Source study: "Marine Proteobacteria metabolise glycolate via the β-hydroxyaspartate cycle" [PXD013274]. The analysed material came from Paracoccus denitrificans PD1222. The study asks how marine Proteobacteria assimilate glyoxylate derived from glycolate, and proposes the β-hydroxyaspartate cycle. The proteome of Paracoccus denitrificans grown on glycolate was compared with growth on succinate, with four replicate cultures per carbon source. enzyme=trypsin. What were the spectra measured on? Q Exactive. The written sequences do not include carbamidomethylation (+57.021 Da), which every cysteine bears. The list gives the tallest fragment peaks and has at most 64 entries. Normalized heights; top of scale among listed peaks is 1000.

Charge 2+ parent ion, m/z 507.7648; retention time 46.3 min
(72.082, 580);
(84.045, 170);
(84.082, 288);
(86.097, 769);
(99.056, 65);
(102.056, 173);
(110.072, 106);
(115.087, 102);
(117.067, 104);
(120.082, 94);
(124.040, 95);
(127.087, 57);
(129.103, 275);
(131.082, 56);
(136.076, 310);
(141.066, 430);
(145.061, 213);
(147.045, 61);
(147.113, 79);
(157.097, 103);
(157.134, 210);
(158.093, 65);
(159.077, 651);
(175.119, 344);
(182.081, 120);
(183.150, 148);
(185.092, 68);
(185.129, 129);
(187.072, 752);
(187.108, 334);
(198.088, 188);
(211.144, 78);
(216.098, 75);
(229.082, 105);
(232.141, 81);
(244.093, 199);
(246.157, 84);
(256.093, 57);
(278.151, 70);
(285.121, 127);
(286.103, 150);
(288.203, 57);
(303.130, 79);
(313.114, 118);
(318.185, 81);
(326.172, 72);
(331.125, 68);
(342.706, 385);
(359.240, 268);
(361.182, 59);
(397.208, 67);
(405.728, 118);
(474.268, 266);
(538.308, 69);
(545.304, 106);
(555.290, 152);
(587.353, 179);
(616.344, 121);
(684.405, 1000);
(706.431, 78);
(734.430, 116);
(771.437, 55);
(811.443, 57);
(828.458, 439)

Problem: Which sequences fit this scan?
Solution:
#1 GEGSPLDAIR (99%)

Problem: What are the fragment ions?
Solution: 84.05 is immonium E-H2O, 86.10 is immonium L/I, 102.06 is immonium E, 117.07 is int. GS-CO, 145.06 is int. GS, 157.10 is int. SP-CO, 157.13 is int. AI-CO, 158.09 is y1-NH3, 159.08 is a2, 175.12 is y1, 183.15 is int. PL-CO, 185.09 is int. SP, 185.13 is int. AI, 187.07 is b2, 211.14 is int. PL, 216.10 is a3, 244.09 is b3, 288.20 is y2, 303.13 is a4, 313.11 is b4-H2O, 326.17 is int. PLD, 331.13 is b4, 342.71 is y6(2+), 359.24 is y3, 397.21 is int. PLDA, 405.73 is y8-H2O(2+), 474.27 is y4, 587.35 is y5, 684.41 is y6, 771.44 is y7, 828.46 is y8

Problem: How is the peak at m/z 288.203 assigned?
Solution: m/z 288.203 = y2; the last 2 residues (IR), charge 1+.

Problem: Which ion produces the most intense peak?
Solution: The annotation at m/z 684.405 is y6, which stands for the last 6 residues (PLDAIR), charge 1+.

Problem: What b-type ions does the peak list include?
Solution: b2, b3 and b4.